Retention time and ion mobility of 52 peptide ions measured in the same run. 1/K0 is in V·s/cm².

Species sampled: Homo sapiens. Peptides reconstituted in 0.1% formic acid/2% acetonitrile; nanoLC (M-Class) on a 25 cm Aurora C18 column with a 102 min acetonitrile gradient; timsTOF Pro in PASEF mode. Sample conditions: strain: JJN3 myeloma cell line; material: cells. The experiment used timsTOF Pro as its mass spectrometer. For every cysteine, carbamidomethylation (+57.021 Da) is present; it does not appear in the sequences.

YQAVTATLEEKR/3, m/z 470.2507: 44.9 min, 1/K0 0.758
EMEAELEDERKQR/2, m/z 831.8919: 37.6 min, 1/K0 1.063
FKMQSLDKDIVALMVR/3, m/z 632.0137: 96.4 min, 1/K0 0.853
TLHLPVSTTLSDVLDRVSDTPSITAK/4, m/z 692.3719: 101.0 min, 1/K0 0.969
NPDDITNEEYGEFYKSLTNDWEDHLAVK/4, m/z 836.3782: 103.9 min, 1/K0 1.000
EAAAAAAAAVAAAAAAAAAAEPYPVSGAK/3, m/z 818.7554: 107.7 min, 1/K0 1.144
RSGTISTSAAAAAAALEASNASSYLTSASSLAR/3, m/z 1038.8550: 101.0 min, 1/K0 1.083
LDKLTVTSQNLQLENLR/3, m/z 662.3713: 79.2 min, 1/K0 0.887
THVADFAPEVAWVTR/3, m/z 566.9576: 88.1 min, 1/K0 0.871
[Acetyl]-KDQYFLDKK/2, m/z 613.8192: 45.1 min, 1/K0 0.920
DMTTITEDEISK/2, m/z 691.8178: 67.6 min, 1/K0 0.933
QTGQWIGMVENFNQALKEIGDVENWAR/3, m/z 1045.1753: 116.7 min, 1/K0 1.061
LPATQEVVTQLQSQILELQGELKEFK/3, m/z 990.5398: 114.7 min, 1/K0 1.159
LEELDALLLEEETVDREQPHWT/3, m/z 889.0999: 104.7 min, 1/K0 0.977
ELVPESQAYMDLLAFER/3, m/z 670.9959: 107.0 min, 1/K0 0.918
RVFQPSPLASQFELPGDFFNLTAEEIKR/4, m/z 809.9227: 107.7 min, 1/K0 0.984
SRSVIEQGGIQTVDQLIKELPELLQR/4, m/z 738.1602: 112.4 min, 1/K0 0.969
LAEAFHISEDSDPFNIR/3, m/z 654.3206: 91.2 min, 1/K0 0.836
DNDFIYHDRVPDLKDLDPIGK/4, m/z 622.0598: 92.0 min, 1/K0 0.873
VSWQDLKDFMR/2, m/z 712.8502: 93.1 min, 1/K0 1.024
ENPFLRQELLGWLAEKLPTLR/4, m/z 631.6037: 109.4 min, 1/K0 0.890
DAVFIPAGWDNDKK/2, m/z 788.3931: 75.4 min, 1/K0 1.079
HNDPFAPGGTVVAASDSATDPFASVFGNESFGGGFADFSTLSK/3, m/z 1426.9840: 112.1 min, 1/K0 1.214
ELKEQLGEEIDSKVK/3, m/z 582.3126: 57.2 min, 1/K0 0.877
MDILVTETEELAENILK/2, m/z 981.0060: 116.6 min, 1/K0 1.175
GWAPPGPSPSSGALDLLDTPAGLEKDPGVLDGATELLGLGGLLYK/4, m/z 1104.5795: 118.1 min, 1/K0 1.233
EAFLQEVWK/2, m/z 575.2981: 88.1 min, 1/K0 0.878
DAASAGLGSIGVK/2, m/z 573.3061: 63.3 min, 1/K0 0.862
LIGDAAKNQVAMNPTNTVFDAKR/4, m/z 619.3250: 69.7 min, 1/K0 0.899
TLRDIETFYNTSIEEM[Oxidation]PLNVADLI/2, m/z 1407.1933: 113.5 min, 1/K0 1.372
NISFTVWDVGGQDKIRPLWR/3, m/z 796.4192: 97.4 min, 1/K0 0.991
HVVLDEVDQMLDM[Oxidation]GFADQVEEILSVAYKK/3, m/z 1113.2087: 117.3 min, 1/K0 1.111
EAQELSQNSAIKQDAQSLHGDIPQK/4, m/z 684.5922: 62.1 min, 1/K0 0.913
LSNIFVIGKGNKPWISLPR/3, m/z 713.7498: 92.8 min, 1/K0 0.949
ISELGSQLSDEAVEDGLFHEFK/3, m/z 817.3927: 99.3 min, 1/K0 1.024
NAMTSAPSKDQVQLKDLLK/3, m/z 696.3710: 69.3 min, 1/K0 0.959
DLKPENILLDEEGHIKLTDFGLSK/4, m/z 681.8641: 99.7 min, 1/K0 0.911
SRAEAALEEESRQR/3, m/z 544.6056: 36.2 min, 1/K0 0.831
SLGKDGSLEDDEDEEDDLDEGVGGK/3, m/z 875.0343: 66.5 min, 1/K0 0.949
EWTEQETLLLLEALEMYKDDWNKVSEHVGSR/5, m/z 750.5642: 113.8 min, 1/K0 0.969
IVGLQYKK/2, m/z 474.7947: 38.0 min, 1/K0 0.842
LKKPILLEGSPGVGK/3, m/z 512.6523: 50.5 min, 1/K0 0.878
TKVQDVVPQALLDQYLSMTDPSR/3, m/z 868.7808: 106.4 min, 1/K0 0.967
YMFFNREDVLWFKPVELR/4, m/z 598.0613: 102.9 min, 1/K0 0.902
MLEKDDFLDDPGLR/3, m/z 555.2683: 77.9 min, 1/K0 0.830
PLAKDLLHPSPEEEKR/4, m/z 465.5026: 44.4 min, 1/K0 0.811
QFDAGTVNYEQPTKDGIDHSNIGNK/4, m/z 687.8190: 61.0 min, 1/K0 0.913
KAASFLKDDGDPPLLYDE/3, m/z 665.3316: 83.2 min, 1/K0 0.832
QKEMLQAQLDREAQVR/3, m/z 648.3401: 52.2 min, 1/K0 0.884
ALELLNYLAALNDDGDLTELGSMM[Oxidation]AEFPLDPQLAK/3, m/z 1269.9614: 118.8 min, 1/K0 1.168
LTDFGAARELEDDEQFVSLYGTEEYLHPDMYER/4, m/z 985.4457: 106.3 min, 1/K0 1.135
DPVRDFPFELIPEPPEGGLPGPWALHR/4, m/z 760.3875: 110.7 min, 1/K0 0.978